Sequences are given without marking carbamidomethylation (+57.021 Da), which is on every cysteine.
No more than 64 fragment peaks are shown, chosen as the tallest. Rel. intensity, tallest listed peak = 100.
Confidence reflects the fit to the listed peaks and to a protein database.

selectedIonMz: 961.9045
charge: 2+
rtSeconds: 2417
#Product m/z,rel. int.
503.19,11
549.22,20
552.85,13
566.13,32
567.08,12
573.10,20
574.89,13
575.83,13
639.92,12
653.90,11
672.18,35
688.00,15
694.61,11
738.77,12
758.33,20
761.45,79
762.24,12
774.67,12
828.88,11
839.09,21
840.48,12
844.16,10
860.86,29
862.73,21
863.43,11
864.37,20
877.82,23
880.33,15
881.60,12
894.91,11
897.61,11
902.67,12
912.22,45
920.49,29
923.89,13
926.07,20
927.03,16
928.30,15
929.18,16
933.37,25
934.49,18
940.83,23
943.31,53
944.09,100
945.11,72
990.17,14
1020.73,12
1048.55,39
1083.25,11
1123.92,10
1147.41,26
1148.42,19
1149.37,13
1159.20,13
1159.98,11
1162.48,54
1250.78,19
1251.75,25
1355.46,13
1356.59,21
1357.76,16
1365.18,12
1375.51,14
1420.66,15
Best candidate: AMGDGAGSEVDGDPDLSSSR - high
Modified residues: none; Chemical formula: C74H119N23O35S; Mass error: -0.8 ppm; Matched intensity: 28%; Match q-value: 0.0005; Measured neutral mass: 1921.794 Da
Labelled peaks: 503.19 [b6], 549.22 [y5], 758.33 [b9-H2O], 761.45 [y7], 860.86 [y18 2+], 933.37 [y9], 934.49 [y9 isotope], 1048.55 [y10], 1147.41 [y11], 1148.42 [y11 isotope], 1162.48 [b13], 1356.59 [b15-H2O], 1357.76 [b15-H2O isotope], 1420.66 [y14]

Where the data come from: Cleaved with trypsin. Fragmentation used: CID. Fragments were measured at unit resolution, so match them within 0.5 m/z.